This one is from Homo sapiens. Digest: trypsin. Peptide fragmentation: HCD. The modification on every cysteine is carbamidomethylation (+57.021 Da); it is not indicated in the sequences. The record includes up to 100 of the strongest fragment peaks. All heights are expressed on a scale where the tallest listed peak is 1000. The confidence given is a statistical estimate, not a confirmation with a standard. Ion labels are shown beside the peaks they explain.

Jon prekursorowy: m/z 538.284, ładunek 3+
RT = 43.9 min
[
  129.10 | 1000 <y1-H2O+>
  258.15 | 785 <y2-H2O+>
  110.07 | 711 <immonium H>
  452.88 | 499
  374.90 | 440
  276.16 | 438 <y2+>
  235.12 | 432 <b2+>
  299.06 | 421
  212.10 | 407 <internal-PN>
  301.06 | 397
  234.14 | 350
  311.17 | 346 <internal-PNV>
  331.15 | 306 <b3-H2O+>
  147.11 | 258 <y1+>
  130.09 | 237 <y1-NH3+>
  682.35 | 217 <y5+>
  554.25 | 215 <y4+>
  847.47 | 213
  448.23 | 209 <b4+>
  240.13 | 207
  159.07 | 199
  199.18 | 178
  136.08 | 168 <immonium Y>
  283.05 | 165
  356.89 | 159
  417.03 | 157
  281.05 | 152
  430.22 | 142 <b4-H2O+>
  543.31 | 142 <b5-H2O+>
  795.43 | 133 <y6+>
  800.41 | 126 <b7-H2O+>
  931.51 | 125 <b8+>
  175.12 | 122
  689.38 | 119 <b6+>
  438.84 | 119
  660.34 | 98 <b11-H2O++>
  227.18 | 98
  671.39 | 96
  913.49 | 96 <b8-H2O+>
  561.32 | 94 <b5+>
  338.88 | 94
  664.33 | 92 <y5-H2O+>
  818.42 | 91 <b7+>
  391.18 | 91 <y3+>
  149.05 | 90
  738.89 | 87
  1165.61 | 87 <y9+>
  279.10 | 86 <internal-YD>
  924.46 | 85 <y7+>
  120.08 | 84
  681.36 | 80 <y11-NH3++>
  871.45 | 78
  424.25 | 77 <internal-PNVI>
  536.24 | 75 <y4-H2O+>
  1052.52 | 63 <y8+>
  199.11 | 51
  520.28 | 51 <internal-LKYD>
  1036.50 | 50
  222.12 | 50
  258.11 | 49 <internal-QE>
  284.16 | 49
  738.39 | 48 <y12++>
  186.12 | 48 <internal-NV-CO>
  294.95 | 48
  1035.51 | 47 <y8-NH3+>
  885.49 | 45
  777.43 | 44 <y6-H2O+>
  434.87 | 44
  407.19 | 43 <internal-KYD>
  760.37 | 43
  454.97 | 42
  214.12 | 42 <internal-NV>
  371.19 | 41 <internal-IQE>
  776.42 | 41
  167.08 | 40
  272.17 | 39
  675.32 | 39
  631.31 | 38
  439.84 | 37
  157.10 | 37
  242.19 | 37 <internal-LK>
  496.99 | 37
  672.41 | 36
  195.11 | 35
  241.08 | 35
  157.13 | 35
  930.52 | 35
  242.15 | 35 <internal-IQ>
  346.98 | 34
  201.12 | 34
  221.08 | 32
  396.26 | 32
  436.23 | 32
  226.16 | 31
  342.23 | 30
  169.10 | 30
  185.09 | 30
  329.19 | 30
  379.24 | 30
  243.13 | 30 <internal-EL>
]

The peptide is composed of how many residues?
Peptide length = 13 residues.

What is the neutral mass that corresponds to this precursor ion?
From (m/z − 1.00728) × 3 we get 1611.830 Da.

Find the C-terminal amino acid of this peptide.
Lysine, symbol K.

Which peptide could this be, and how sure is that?
HPNVIQELKYDEK (99%)

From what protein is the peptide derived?
Metal transporter CNNM2 (CNNM2, Q9H8M5), residues 655 to 667.

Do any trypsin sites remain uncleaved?
Yes, 1: after K9.